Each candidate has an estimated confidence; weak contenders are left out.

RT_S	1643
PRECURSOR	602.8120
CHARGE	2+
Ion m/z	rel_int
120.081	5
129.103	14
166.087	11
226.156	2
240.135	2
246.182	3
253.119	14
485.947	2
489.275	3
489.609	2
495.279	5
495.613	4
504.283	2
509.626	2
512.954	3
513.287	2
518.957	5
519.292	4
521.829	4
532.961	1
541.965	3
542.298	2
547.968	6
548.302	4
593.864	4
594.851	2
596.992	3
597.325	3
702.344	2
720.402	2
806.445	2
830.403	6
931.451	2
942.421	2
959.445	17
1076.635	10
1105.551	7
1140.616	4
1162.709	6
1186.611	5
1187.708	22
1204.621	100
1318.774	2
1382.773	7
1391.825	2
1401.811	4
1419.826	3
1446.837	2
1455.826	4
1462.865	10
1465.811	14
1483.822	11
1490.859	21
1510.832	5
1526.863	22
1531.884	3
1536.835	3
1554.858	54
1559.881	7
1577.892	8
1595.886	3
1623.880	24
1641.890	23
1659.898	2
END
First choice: RELESSQEKV
Confidence: high, 90%
Modifications: none; Precursor mass error: -0.1 ppm; Share of listed intensity explained: 25%; Bond coverage: 3 of 9; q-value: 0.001; Organism: Homo sapiens; Residues whose order the peaks leave open: R1-S6, K9-V10
Fragment ions:
ion	m/z
y2	246.18
b6	702.34
b7	830.40
a8	931.45
b8-NH3	942.42
b8	959.45
p	1204.62

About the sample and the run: Derived from Homo sapiens. Sample preparation did not include digestion with a protease. Source instrument: Q Exactive HF.